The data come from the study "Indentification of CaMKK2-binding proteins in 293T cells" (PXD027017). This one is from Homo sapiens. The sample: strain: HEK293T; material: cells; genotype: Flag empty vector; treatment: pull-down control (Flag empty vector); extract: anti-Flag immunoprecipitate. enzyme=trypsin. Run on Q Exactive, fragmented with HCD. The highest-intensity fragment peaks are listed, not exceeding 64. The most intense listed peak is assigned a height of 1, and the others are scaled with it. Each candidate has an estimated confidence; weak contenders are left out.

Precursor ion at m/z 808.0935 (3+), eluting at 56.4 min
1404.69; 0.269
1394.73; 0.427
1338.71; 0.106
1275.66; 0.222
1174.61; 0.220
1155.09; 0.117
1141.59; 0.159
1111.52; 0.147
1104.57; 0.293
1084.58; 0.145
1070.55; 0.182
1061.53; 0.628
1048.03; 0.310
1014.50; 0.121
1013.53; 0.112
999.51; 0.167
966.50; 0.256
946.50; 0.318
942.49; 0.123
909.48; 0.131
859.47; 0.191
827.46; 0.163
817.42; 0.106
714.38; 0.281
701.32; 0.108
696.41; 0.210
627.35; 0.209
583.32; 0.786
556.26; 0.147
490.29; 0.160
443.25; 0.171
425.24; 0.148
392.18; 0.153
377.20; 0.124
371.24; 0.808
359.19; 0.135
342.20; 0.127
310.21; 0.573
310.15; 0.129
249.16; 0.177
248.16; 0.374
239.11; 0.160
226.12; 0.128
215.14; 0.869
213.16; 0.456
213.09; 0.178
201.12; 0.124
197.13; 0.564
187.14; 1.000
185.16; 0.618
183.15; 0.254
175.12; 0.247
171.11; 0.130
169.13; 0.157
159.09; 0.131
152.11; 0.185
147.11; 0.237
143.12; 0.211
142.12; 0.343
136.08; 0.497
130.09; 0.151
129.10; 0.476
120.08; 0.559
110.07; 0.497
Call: LTLYDIAHTPGVAAD(+57.02)LSHIETK
Conf.: leaning, 65%
Precursor neutral mass: 2421.259 Da
Assigned peaks:
| m/z | ion |
|---|---|
| 110.07 | imm H |
| 129.10 | y1-H2O |
| 130.09 | y1-NH3 |
| 136.08 | imm Y |
| 143.12 | VA-CO internal |
| 147.11 | y1 |
| 171.11 | VA internal |
| 187.14 | a2 |
| 197.13 | b2-H2O |
| 201.12 | LS internal |
| 215.14 | b2 |
| 239.11 | HT internal |
| 248.16 | y2 |
| 310.21 | b3-H2O |
| 359.19 | y3-H2O |
| 377.20 | y3 |
| 392.18 | LYD internal |
| 490.29 | y4 |
| 627.35 | y5 |
| 714.38 | y6 |
| 827.46 | y7 |
| 909.48 | b8-H2O |
| 966.50 | y18++ |
| 999.51 | y8 |
| 1048.03 | y19++ |
| 1070.55 | y9 |
| 1104.57 | y20++ |
| 1141.59 | y10 |
| 1155.09 | y21++ |
| 1394.73 | y13 |